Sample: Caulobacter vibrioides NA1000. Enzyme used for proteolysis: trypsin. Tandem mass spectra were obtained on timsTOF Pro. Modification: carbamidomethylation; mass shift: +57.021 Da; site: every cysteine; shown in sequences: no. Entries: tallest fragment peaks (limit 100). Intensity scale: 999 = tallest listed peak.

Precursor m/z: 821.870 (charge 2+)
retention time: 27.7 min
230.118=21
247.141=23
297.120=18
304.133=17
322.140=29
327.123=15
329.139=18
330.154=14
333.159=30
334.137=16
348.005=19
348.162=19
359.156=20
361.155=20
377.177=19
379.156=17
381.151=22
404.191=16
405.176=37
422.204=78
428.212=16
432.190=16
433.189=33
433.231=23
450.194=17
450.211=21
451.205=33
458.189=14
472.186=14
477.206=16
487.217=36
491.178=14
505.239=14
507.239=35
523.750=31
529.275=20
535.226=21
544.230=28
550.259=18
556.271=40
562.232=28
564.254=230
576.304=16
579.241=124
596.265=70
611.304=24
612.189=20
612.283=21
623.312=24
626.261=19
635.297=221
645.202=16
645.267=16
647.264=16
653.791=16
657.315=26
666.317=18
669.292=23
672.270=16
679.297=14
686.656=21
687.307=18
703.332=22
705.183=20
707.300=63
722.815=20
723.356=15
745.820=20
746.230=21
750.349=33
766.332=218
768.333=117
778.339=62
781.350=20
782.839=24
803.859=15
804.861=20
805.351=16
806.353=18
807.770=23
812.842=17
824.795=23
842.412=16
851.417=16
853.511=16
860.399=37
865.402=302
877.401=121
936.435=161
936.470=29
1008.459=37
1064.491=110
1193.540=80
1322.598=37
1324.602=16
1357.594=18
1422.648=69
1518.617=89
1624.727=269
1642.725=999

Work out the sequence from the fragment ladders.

Given a precursor m/z of 821.870 and a charge of 2+, the neutral mass equals 1641.725 Da.

y series, C-terminal end first, starting from the mass of water plus a proton (19.018):
y ion 507.239: +488.221 = residues left unassigned
y ion 564.254: +57.015 = G
y ion 635.297: +71.043 = A
y ion 766.332: +131.035 = M
y ion 865.402: +99.070 = V
y ion 936.435: +71.033 = A
y ion 1064.491: +128.056 = Q
y ion 1193.540: +129.049 = E
y ion 1422.648: +229.108 = tentatively Q + T, order unknown
MH+ - last y ion: 220.08 = tentatively G + Y, order unknown

b ions in order from the N-terminus, measured from a proton (1.007):
b ion 322.140: +321.133 = residues left unassigned
b ion 379.156: +57.016 = G
b ion 450.194: +71.038 = A
b ion 579.241: +129.047 = E
b ion 707.300: +128.059 = Q
b ion 778.339: +71.039 = A
b ion 877.401: +99.062 = V
b ion 1008.459: +131.058 = M

From b 322.140, y 1422.648 and the neutral mass: 101.05 = T

These singly charged ions give only part of the sequence: <220.08>TGAEQAVMAG<488.221>.

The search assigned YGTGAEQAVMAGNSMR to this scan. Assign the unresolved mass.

- YG: calculated 220.085, observed 220.08
- NSMR: calculated 488.217, observed 488.221
Total: 1641.724 Da calculated, 1641.725 Da from the precursor.

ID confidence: secure, 99%
Peak assignments: 507.24 [y4+] | 564.25 [y5+] | 635.30 [y6+] | 766.33 [y7+] | 865.40 [y8+] | 936.44 [y9+] | 1064.49 [y10+] | 1193.54 [y11+] | 1422.65 [y14+] | 322.14 [b3+] | 379.16 [b4+] | 450.19 [b5+] | 579.24 [b6+] | 707.30 [b7+] | 778.34 [b8+] | 877.40 [b9+] | 1008.46 [b10+] | 523.75 [y10-H2O++] | 304.13 [b3-H2O+] | 361.16 [b4-H2O+] | 432.19 [b5-H2O+] | 422.20 [a5+] | 1642.73 [prec+] | 359.16 [int. TGAE] | 428.21 [int. EQAV]